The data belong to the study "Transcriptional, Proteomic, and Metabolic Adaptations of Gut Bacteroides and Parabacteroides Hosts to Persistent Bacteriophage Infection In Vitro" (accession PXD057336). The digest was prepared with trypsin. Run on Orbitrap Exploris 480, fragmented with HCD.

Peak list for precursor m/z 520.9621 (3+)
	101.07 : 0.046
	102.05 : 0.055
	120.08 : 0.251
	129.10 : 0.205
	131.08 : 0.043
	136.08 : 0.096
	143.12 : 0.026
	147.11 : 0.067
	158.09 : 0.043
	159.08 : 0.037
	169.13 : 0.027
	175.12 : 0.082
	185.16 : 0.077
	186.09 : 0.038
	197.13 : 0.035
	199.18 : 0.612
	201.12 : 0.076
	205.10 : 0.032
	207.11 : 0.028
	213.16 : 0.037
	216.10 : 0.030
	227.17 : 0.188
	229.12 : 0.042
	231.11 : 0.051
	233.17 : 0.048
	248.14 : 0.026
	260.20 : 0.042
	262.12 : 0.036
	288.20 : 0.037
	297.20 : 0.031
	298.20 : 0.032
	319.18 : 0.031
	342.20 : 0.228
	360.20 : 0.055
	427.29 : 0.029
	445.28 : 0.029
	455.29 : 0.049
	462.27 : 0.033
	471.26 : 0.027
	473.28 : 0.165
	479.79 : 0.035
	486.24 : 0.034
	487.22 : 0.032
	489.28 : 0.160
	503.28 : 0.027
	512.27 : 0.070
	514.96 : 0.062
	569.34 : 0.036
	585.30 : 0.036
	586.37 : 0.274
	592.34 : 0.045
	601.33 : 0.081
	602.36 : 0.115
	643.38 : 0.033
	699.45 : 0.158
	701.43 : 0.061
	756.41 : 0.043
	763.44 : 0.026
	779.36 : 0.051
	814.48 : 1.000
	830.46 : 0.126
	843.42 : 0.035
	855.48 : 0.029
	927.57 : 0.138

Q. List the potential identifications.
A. QFEVVKEVISNIR - 0.99

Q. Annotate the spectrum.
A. 175.12 [y1]; 288.20 [y2]; 489.28 [y4]; 602.36 [y5]; 701.43 [y6]; 479.79 [y8^2+]; 643.38 [y11^2+]; 158.09 [y1-NH3]; 486.24 [b4-H2O]; 487.22 [b4-NH3]; 585.30 [b5-H2O]; 843.42 [b7-NH3]; 101.07 [a1]; 248.14 [a2]; 514.96 [precursor-H2O^3+]; 102.05 [immonium E]; 120.08 [immonium F]
Probable second peptide in the scan: IIDILLNAR [z=2] - 227.17 [b2]; 342.20 [b3]; 360.20 [y3]; 455.29 [b4]; 473.28 [y4]; 586.37 [y5]; 699.45 [y6]; 814.48 [y7]